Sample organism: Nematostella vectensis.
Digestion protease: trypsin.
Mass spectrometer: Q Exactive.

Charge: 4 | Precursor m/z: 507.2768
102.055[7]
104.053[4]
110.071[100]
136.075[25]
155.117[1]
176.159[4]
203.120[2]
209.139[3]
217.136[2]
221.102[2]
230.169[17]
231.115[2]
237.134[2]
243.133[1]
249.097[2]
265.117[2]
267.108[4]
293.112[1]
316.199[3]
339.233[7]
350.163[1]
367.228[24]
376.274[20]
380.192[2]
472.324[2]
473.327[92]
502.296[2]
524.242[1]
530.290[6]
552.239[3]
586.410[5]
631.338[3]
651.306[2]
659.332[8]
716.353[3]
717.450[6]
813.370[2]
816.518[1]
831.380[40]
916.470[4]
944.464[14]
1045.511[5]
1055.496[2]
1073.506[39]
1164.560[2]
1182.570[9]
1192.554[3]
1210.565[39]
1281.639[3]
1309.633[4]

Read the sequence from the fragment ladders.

Precursor m/z 507.2768, charge 4+, neutral mass 2025.078 Da.

y-ion ladder, read starting at the C-terminus, from H2O plus a proton (19.018):
y1 376.274: +357.256 = K(+229.16)
y2 473.327: +97.053 = P
y3 586.410: +113.083 = L/I
y4 717.450: +131.040 = M
y5 816.518: +99.068 = V
Last y -> MH+ (whole peptide): 1209.57 = unidentified residues

The b-ion series, read from the N-terminus, with a start of 1.007 (one proton):
b1 367.228: +366.221 = H with the terminal +229.16
b2 530.290: +163.062 = Y
b3 659.332: +129.042 = E
b4 716.353: +57.021 = G
b5 831.380: +115.027 = D
b6 944.464: +113.084 = L/I
b7 1073.506: +129.042 = E
b8 1210.565: +137.059 = H
b9 1309.633: +99.068 = V

The peptide [+229.1629]-HYEGDLEHVMIPK[+229.1629] is the match, with a theoretical mass of 2025.076 Da. The ladders do not distinguish L from I.

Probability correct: 99%
Assignments:
  102.055 imm. E
  104.053 imm. M
  110.071 imm. H
  136.075 imm. Y
  203.120 int. VM-CO
  209.139 int. HV-CO
  230.169 whole tag
  231.115 int. VM
  237.134 int. HV
  243.133 int. LE
  249.097 int. EH-H2O
  265.117 int. YE-CO
  267.108 int. EH
  293.112 int. YE
  339.233 a1
  367.228 b1
  376.274 y1
  380.192 int. LEH
  473.327 y2
  502.296 a2
  530.290 b2
  586.410 y3
  631.338 a3
  659.332 b3
  716.353 b4
  717.450 y4
  813.370 b5-H2O
  816.518 y5
  831.380 b5
  916.470 a6
  944.464 b6
  1045.511 a7
  1055.496 b7-H2O
  1073.506 b7
  1182.570 a8
  1192.554 b8-H2O
  1210.565 b8
  1281.639 a9
  1309.633 b9